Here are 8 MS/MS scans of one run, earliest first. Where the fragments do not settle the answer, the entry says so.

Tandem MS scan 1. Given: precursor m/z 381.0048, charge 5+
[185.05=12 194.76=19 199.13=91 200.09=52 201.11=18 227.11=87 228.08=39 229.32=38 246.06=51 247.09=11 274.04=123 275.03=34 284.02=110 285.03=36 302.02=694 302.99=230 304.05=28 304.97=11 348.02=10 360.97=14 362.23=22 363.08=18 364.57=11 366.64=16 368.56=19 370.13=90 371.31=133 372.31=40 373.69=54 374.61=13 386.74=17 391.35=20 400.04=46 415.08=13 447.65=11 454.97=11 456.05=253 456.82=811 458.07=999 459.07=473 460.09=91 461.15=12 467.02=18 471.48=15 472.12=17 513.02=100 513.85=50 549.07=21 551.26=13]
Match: unknown

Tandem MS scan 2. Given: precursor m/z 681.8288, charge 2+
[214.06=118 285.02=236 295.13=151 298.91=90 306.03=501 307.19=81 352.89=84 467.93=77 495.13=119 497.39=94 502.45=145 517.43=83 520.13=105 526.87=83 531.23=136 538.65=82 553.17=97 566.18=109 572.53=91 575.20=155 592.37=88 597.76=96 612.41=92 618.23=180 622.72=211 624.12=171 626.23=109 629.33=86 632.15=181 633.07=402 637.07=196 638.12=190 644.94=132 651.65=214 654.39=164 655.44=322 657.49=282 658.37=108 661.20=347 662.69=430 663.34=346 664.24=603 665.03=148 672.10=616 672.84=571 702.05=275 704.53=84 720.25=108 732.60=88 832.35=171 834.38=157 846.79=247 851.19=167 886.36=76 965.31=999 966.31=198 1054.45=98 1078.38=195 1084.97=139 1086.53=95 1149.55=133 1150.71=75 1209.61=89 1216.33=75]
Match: VNALNMSDAHYK 50%; else VNAINMSDAHYK 50%
Leucine and isoleucine cannot be told apart here.
Fragment annotation (first sequence):
[214.06=118[b2] 285.02=236[b3] 295.13=151[none] 298.91=90[none] 306.03=501[none] 307.19=81[none] 352.89=84[none] 467.93=77[none] 495.13=119[b5-NH3] 497.39=94[none] 502.45=145[none] 517.43=83[none] 520.13=105[none] 526.87=83[none] 531.23=136[none] 538.65=82[none] 553.17=97[none] 566.18=109[none] 572.53=91[none] 575.20=155[y10++] 592.37=88[none] 597.76=96[none] 612.41=92[none] 618.23=180[none] 622.72=211[none] 624.12=171[none] 626.23=109[b6-NH3] 629.33=86[none] 632.15=181[y11++] 633.07=402[y5] 637.07=196[none] 638.12=190[none] 644.94=132[none] 651.65=214[none] 654.39=164[none] 655.44=322[none] 657.49=282[none] 658.37=108[none] 661.20=347[none] 662.69=430[none] 663.34=346[none] 664.24=603[none] 665.03=148[none] 672.10=616[none] 672.84=571[precursor-H2O++] 702.05=275[none] 704.53=84[none] 720.25=108[y6] 732.60=88[none] 832.35=171[none] 834.38=157[none] 846.79=247[none] 851.19=167[y7] 886.36=76[none] 965.31=999[y8] 966.31=198[y8 isotope] 1054.45=98[none] 1078.38=195[y9] 1084.97=139[none] 1086.53=95[none] 1149.55=133[y10] 1150.71=75[y10 isotope] 1209.61=89[none] 1216.33=75[b11]]

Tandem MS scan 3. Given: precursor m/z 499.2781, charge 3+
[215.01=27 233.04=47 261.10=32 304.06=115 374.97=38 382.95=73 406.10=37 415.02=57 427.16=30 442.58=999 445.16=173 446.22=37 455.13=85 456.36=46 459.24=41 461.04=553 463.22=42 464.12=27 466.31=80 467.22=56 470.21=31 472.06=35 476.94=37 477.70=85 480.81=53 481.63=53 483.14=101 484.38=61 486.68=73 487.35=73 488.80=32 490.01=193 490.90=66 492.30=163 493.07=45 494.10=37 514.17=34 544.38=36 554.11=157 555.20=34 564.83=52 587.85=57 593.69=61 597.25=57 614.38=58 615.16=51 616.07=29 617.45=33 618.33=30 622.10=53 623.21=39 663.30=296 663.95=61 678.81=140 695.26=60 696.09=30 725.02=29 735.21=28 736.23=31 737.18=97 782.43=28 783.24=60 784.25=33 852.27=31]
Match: no confident match

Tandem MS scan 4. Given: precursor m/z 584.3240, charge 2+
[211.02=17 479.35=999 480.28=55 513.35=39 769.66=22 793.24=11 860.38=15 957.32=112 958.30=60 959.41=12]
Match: FIIVGYVDNK 60%
Fragment annotation:
[211.02=17[none] 479.35=999[none] 480.28=55[none] 513.35=39[b5-NH3] 769.66=22[none] 793.24=11[none] 860.38=15[none] 957.32=112[none] 958.30=60[none] 959.41=12[none]]

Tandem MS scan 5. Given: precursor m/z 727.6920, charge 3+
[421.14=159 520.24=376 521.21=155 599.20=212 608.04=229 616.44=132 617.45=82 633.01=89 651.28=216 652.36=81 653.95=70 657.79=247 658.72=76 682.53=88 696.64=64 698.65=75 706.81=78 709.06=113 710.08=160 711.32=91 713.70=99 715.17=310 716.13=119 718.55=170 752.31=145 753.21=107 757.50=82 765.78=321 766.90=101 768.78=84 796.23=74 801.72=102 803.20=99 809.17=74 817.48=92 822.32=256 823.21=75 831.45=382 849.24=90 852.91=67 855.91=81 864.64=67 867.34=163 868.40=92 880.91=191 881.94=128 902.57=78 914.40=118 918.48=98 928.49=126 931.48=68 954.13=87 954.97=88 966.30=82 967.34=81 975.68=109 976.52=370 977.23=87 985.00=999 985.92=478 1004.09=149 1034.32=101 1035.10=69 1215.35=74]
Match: IVDEDYHLTEVDTMVFVR 99%
Matched intensity: 50%
Cleavages seen: 9 of 17
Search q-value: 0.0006
Fragment annotation:
[421.14=159[y3] 520.24=376[y4] 521.21=155[y4 isotope] 599.20=212[y10++ or b10-H2O++] 608.04=229[none] 616.44=132[none] 617.45=82[none] 633.01=89[none] 651.28=216[y5] 652.36=81[y5 isotope] 653.95=70[none] 657.79=247[b11++] 658.72=76[none] 682.53=88[none] 696.64=64[none] 698.65=75[none] 706.81=78[none] 709.06=113[none] 710.08=160[none] 711.32=91[none] 713.70=99[none] 715.17=310[b12++] 716.13=119[none] 718.55=170[none] 752.31=145[y6] 753.21=107[none] 757.50=82[none] 765.78=321[b13++] 766.90=101[none] 768.78=84[none] 796.23=74[y13-H2O++] 801.72=102[none] 803.20=99[none] 809.17=74[none] 817.48=92[none] 822.32=256[b14-H2O++] 823.21=75[none] 831.45=382[b14++] 849.24=90[none] 852.91=67[none] 855.91=81[none] 864.64=67[none] 867.34=163[y7] 868.40=92[y7 isotope] 880.91=191[b15++] 881.94=128[none] 902.57=78[none] 914.40=118[none] 918.48=98[none] 928.49=126[none] 931.48=68[none] 954.13=87[none] 954.97=88[none] 966.30=82[y8] 967.34=81[none] 975.68=109[none] 976.52=370[none] 977.23=87[none] 985.00=999[y16++] 985.92=478[none] 1004.09=149[b17++] 1034.32=101[y17++] 1035.10=69[none] 1215.35=74[b10]]

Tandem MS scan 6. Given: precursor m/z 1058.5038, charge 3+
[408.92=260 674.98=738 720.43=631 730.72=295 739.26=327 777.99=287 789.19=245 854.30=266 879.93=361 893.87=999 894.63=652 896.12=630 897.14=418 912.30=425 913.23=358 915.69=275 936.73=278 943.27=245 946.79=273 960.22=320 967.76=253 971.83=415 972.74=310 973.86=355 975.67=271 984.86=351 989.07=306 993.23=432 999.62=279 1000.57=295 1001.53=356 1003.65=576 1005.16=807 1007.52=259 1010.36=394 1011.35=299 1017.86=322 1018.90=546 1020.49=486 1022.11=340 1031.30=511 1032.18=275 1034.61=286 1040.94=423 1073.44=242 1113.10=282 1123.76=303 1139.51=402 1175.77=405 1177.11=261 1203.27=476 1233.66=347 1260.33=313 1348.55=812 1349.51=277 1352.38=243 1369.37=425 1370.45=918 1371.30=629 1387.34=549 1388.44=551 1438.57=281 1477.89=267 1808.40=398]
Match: no confident match

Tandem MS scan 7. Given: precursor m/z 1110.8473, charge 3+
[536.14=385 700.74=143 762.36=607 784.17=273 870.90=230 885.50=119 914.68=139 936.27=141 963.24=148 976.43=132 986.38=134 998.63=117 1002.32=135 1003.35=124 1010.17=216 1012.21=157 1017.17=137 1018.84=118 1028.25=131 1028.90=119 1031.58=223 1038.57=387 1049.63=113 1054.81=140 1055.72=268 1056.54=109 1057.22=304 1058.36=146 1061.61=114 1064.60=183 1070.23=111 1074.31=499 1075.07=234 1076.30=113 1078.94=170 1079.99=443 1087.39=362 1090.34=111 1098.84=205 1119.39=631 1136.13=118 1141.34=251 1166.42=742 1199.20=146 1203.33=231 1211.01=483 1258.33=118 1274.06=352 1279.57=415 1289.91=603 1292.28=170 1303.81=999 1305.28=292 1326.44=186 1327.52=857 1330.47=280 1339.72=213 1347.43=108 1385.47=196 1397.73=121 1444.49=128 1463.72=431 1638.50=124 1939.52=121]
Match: EELDAIIEEVDEDGSGTIDFEEFLVMMVR 60%
Fragment annotation:
[536.14=385[y4] 700.74=143[none] 762.36=607[none] 784.17=273[b7] 870.90=230[none] 885.50=119[none] 914.68=139[none] 936.27=141[none] 963.24=148[none] 976.43=132[none] 986.38=134[none] 998.63=117[none] 1002.32=135[none] 1003.35=124[none] 1010.17=216[none] 1012.21=157[none] 1017.17=137[none] 1018.84=118[none] 1028.25=131[none] 1028.90=119[y18-H2O++] 1031.58=223[none] 1038.57=387[none] 1049.63=113[none] 1054.81=140[none] 1055.72=268[none] 1056.54=109[none] 1057.22=304[none] 1058.36=146[none] 1061.61=114[none] 1064.60=183[none] 1070.23=111[none] 1074.31=499[none] 1075.07=234[none] 1076.30=113[none] 1078.94=170[none] 1079.99=443[none] 1087.39=362[none] 1090.34=111[none] 1098.84=205[none] 1119.39=631[none] 1136.13=118[none] 1141.34=251[b10] 1166.42=742[none] 1199.20=146[none] 1203.33=231[none] 1211.01=483[none] 1258.33=118[none] 1274.06=352[y22++] 1279.57=415[none] 1289.91=603[none] 1292.28=170[b23++] 1303.81=999[none] 1305.28=292[none] 1326.44=186[none] 1327.52=857[none] 1330.47=280[y23++] 1339.72=213[b24-H2O++] 1347.43=108[none] 1385.47=196[b12] 1397.73=121[none] 1444.49=128[none] 1463.72=431[b26++] 1638.50=124[none] 1939.52=121[none]]

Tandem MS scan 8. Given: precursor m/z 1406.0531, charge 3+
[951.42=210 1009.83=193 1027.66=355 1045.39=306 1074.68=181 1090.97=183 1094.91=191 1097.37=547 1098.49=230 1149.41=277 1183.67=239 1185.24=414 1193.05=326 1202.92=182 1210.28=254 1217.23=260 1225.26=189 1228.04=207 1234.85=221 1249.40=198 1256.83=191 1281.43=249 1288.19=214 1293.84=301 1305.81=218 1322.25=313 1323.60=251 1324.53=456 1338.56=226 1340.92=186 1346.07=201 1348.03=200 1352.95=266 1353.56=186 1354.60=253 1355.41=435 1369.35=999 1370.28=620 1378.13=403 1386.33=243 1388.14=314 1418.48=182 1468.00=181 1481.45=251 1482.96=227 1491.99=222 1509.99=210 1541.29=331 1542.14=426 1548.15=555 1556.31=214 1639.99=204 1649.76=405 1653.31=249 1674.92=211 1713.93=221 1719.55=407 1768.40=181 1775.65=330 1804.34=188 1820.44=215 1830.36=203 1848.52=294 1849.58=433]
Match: VFLVGDYSSSAEFFVTVAVFAFLYSMGALATYIFLQNK 60%
Fragment annotation:
[951.42=210[none] 1009.83=193[b19++] 1027.66=355[none] 1045.39=306[none] 1074.68=181[none] 1090.97=183[none] 1094.91=191[none] 1097.37=547[y9] 1098.49=230[y9 isotope] 1149.41=277[none] 1183.67=239[none] 1185.24=414[none] 1193.05=326[b22++] 1202.92=182[none] 1210.28=254[y10] 1217.23=260[none] 1225.26=189[none] 1228.04=207[none] 1234.85=221[none] 1249.40=198[b23++] 1256.83=191[none] 1281.43=249[y11] 1288.19=214[none] 1293.84=301[none] 1305.81=218[none] 1322.25=313[none] 1323.60=251[none] 1324.53=456[none] 1338.56=226[y12] 1340.92=186[none] 1346.07=201[none] 1348.03=200[none] 1352.95=266[none] 1353.56=186[none] 1354.60=253[none] 1355.41=435[none] 1369.35=999[none] 1370.28=620[none] 1378.13=403[none] 1386.33=243[none] 1388.14=314[none] 1418.48=182[none] 1468.00=181[b27++] 1481.45=251[y26++] 1482.96=227[none] 1491.99=222[none] 1509.99=210[none] 1541.29=331[none] 1542.14=426[none] 1548.15=555[none] 1556.31=214[none] 1639.99=204[none] 1649.76=405[none] 1653.31=249[none] 1674.92=211[none] 1713.93=221[none] 1719.55=407[y15] 1768.40=181[none] 1775.65=330[none] 1804.34=188[none] 1820.44=215[none] 1830.36=203[none] 1848.52=294[b17] 1849.58=433[none]]

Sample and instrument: For digestion, trypsin was used. Ion dissociation was performed by CID. MS2 resolution: low (0.5 m/z tolerance).